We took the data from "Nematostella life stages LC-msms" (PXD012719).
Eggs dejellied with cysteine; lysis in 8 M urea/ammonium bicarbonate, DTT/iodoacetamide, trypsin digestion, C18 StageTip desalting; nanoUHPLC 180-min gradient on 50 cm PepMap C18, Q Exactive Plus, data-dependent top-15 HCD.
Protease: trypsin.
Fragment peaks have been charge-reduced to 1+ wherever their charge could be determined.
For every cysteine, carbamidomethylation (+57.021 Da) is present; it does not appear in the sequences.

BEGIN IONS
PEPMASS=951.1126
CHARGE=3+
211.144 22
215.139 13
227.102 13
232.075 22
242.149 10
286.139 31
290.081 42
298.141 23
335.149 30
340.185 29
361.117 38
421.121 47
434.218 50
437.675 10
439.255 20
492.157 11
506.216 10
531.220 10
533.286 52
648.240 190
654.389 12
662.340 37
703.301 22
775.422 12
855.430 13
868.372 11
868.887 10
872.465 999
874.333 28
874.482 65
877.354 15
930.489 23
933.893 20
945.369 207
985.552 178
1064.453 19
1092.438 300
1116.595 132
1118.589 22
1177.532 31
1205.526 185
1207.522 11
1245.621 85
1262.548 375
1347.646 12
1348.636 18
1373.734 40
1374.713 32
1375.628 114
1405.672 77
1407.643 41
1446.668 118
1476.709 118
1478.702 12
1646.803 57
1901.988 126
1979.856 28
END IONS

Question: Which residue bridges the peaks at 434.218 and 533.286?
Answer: With a residue mass of 99.068, valine (V) matches the gap of 99.068.

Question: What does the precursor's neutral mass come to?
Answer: Multiplying (m/z − 1.00728) by 3 gives a neutral mass of 2850.316 Da.

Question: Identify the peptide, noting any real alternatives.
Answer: RCESDPEAFIGIACEMIPLEVVCR [secure]

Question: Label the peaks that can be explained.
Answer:
m/z 335.149: y(2)
m/z 434.218: y(3)
m/z 533.286: y(4)
m/z 872.465: y(7)
m/z 985.552: y(8)
m/z 1116.595: y(9)
m/z 1245.621: y(10)
m/z 1405.672: y(11)
m/z 1476.709: y(12)
m/z 1646.803: y(14)
m/z 648.240: b(5)
m/z 874.333: b(7)
m/z 437.675: b(7)++
m/z 945.369: b(8)
m/z 1092.438: b(9)
m/z 1205.526: b(10)
m/z 1262.548: b(11)
m/z 1375.628: b(12)
m/z 1446.668: b(13)
m/z 868.372: b(15)++
m/z 933.893: b(16)++
m/z 1979.856: b(17)
m/z 855.430: y(7)-NH3
m/z 1177.532: a(10)
m/z 211.144: internal IP
m/z 227.102: internal PE
m/z 232.075: internal AC
m/z 242.149: internal GIA
m/z 290.081: internal CE
m/z 298.141: internal PEA
m/z 340.185: internal PLE
m/z 361.117: internal ACE
m/z 421.121: internal CEM
m/z 439.255: internal PLEV
m/z 492.157: internal ACEM